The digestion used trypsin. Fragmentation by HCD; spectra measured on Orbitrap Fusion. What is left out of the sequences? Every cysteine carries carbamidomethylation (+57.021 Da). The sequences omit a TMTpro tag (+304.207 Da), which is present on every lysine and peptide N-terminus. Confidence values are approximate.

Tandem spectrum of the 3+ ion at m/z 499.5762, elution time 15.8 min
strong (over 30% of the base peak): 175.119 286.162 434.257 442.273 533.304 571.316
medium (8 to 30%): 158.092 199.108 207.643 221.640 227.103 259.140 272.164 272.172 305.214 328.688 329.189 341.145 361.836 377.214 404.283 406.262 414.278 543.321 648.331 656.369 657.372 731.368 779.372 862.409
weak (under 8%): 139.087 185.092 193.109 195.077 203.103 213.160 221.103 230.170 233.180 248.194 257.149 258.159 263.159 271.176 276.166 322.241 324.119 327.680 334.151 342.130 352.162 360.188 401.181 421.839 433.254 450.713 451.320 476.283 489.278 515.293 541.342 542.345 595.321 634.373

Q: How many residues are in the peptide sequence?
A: It contains 10 residues.

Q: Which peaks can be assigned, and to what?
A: y1 (175.119) | y2 (276.166) | y3 (377.214) | y4 (476.283) | y5 (533.304) | y6 (648.331) | y7 (779.372) | b1 (434.257) | b2 (571.316) | b2++ (286.162) | y1-NH3 (158.092) | y2-H2O (258.159) | y2-NH3 (259.140) | y3-NH3 (360.188) | y5-H2O (515.293) | y8-CH4SO (862.409) | a1 (406.262) | a2 (543.321) | internal TT-H2O (185.092) | internal TT (203.103) | whole tag (305.214)

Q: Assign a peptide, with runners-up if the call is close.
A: EHM[Oxidation]MDGVTTR 90% or EHMM[Oxidation]DGVTTR 5%

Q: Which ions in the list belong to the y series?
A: y1, y2, y3, y4, y5, y6 and y7.

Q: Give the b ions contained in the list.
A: b1 and b2.

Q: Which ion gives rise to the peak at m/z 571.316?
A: m/z 571.316 is due to b2, that is, the first 2 residues (EH), charge 1+.